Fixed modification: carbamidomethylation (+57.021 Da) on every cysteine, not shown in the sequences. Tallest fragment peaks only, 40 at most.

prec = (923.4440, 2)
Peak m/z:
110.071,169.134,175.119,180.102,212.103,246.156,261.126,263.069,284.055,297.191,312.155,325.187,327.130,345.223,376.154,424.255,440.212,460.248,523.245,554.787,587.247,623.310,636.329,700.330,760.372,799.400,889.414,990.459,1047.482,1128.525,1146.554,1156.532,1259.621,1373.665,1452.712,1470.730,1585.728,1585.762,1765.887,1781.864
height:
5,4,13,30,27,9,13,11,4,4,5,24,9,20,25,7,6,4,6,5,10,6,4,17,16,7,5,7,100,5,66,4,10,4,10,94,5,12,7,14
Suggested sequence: IM(ox)DPNIVGTEHYDVAR
Match probability: 99%
Alternative assignments: nothing close
Modifications: oxidation on M2 | Calculated mass: 1844.8727 Da | Error: +0.4 ppm | Cleavages seen: 14 of 15 | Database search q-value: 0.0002 | Protein: ATP synthase subunit beta (atp5f1b, A8WGC6) | Protein's organism: Danio rerio | Precursor neutral mass: 1844.873 Da | Order taken from the database: I1-M2
Peak labels: 175.119 is y1, 246.156 is y2, 345.223 is y3, 460.248 is y4, 623.310 is y5, 760.372 is y6, 889.414 is y7, 990.459 is y8, 1047.482 is y9, 1146.554 is y10, 1259.621 is y11, 1373.665 is y12, 1470.730 is y13, 1585.762 is y14, 261.126 is b2, 376.154 is b3, 587.247 is b5, 700.330 is b6, 799.400 is b7, 1128.525 is y10-H2O, 1452.712 is y13-H2O, 312.155 is b3-CH4SO, 636.329 is b6-CH4SO, 212.103 is int. PN, 263.069 is int. M(ox)D, 325.187 is int. PNI, 327.130 is int. DPN, 424.255 is int. PNIV, 440.212 is int. DPNI, 110.071 is imm. H

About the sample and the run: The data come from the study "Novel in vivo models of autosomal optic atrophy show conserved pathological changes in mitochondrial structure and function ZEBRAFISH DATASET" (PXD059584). Sample source (organism): Danio rerio. The study tests how loss of Opa1, the gene behind autosomal optic atrophy, affects mitochondrial proteins in vivo, using zebrafish opa1 crispant larvae. Heads of opa1 crispant and buffer-injected control larvae at about 123 hours post fertilisation were compared by label-free proteomics. Recorded for this sample: material: larval heads. Digest: trypsin. The instrument was Q Exactive. Where isotope peaks gave a fragment's charge, it was converted to its singly charged m/z.